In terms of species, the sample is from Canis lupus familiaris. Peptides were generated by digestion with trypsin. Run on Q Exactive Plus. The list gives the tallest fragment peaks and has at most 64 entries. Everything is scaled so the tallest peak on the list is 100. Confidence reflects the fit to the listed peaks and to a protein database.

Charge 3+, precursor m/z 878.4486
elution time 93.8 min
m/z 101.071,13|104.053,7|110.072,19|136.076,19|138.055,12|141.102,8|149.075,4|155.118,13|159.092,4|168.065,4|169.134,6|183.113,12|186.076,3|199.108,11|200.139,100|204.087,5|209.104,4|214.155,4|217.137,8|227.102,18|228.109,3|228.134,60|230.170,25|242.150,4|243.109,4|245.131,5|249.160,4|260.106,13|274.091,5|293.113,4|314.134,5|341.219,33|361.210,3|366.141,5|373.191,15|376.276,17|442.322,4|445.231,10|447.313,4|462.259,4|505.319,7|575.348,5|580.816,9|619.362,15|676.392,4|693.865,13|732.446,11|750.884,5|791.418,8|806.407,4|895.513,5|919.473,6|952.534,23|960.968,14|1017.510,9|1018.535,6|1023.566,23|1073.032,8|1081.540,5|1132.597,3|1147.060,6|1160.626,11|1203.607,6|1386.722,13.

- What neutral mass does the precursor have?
  Applying (m/z − 1.00728) × 3 yields 2632.324 Da.

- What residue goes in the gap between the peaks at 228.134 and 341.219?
  The gap amounts to 113.085; the matching residue is leucine or isoleucine (L/I) at residue mass 113.084.

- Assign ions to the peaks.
  200.139 a(2)
228.134 b(2)
341.219 b(3)
230.170 cleaved tag
952.534 y(6)
1023.566 y(7)
136.076 Imm-Y
110.072 Imm-H
227.102 int PE
376.276 y(1)
619.362 y(3)
373.191 int LMQ
960.968 y(14)^2
260.106 int MQ
1386.722 y(10)
693.865 y(10)^2
101.071 Imm-Q
1160.626 y(8)
199.108 int PE-CO
732.446 y(4)
1017.510 y(15)^2
580.816 y(8)^2
217.137 int LM-CO
1073.032 y(16)-NH3^2
505.319 y(2)
104.053 Imm-M
1147.060 y(17)^2
1203.607 y(18)^2
895.513 y(5)
245.131 int LM
750.884 y(11)^2
1081.540 y(16)^2
214.155 int QL-CO
806.407 y(12)-NH3^2
293.113 int YE
242.150 int QL
243.109 int QN
209.104 int HA

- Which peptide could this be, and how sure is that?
  1) NILMQLYEQNPEHAGYLNEK(+229.16)	0.99

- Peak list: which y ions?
  y1, y2, y3, y4, y5, y6, y7, y8, y10, y11, y14, y15, y16, y17 and y18.

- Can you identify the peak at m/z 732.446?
  The peak at m/z 732.446 belongs to y(4), i.e. the last 4 residues (LNEK), charge 1+.

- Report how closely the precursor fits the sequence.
  The expected m/z is 878.4459, making the error +3.1 ppm.